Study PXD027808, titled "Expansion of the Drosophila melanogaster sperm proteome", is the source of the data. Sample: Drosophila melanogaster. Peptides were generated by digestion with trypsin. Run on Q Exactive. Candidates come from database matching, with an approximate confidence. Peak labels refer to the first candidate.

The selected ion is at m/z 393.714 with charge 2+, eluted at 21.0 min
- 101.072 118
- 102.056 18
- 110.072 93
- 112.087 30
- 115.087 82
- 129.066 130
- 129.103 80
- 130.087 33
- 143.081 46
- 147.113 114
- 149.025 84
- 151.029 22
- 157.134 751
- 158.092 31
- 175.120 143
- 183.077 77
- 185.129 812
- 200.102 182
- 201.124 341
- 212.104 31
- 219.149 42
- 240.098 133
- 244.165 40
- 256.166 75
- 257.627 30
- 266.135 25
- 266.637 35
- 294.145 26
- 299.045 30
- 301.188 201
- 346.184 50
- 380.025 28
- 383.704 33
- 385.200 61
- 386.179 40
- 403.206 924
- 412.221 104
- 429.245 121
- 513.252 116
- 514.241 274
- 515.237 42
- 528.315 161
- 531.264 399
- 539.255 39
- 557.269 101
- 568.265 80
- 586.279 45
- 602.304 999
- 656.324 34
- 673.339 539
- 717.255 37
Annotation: 101.072 is imm(Q); 112.087 is imm(R-NH3); 115.087 is AA-CO internal; 143.081 is AA internal; 157.134 is a2; 158.092 is y1-NH3; 175.120 is y1; 185.129 is b2; 200.102 is AQ internal; 256.166 is b3; 266.135 is y5^2+; 346.184 is y3; 385.200 is prec-NH3^2+; 386.179 is y4-NH3; 403.206 is y4; 514.241 is y5-NH3; 531.264 is y5; 602.304 is y6; 673.339 is y7
Potential peptides:
1. LAAQGGNR	confident
Formula: C31H55N13O11; Bonds covered: 6 of 7; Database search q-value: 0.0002; From protein: Dynein heavy chain at 62B (Dhc62B, Q7KVA7); Location: 2377-2384; Taxon: Drosophila melanogaster; Measured neutral mass: 785.413 Da; Stretches of unproven order: G6-N7